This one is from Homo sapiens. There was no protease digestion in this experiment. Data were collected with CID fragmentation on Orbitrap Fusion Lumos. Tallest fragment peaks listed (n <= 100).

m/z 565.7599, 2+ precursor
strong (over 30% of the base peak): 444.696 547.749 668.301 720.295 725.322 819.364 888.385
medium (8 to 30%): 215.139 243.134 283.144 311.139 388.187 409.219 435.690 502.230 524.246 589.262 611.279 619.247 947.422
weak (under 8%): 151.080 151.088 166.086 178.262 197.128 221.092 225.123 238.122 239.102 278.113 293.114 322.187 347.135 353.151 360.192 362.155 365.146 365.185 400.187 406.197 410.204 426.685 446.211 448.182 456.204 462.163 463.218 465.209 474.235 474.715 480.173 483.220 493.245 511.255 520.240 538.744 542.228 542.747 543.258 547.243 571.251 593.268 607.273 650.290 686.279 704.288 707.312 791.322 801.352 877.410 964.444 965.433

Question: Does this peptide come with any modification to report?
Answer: The answer is no.

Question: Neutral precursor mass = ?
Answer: In daltons, 1129.505, from (m/z − 1.00728) × 2.

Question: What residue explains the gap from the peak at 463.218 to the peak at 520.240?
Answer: The match is glycine (G): gap 57.022, residue mass 57.021.

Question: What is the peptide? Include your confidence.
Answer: EIYGGSDSRF
Reliability: almost certain

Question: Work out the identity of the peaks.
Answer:
* 166.086 = y1
* 215.139 = a2
* 221.092 = int. YG
* 225.123 = b2-H2O
* 243.134 = b2
* 278.113 = int. YGG
* 322.187 = y2
* 365.146 = int. YGGS
* 388.187 = b3-H2O
* 406.197 = b3
* 409.219 = y3
* 435.690 = y8-H2O 2+
* 444.696 = y8 2+
* 463.218 = b4
* 483.220 = b9 2+
* 502.230 = b5-H2O
* 520.240 = b5
* 524.246 = y4
* 589.262 = b6-H2O
* 593.268 = y5-H2O
* 607.273 = b6
* 611.279 = y5
* 650.290 = y6-H2O
* 668.301 = y6
* 704.288 = b7-H2O
* 707.312 = y7-H2O
* 725.322 = y7
* 791.322 = b8-H2O
* 888.385 = y8
* 947.422 = b9-H2O
* 965.433 = b9

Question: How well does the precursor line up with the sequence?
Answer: The error is +1.1 ppm, given a calculated m/z of 565.7593.

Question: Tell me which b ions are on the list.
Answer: b2, b3, b4, b5, b6 and b9.

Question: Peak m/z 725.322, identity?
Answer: At m/z 725.322: y7, corresponding to the last 7 residues (GGSDSRF), charge 1+.

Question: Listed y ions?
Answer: y1, y2, y3, y4, y5, y6, y7 and y8.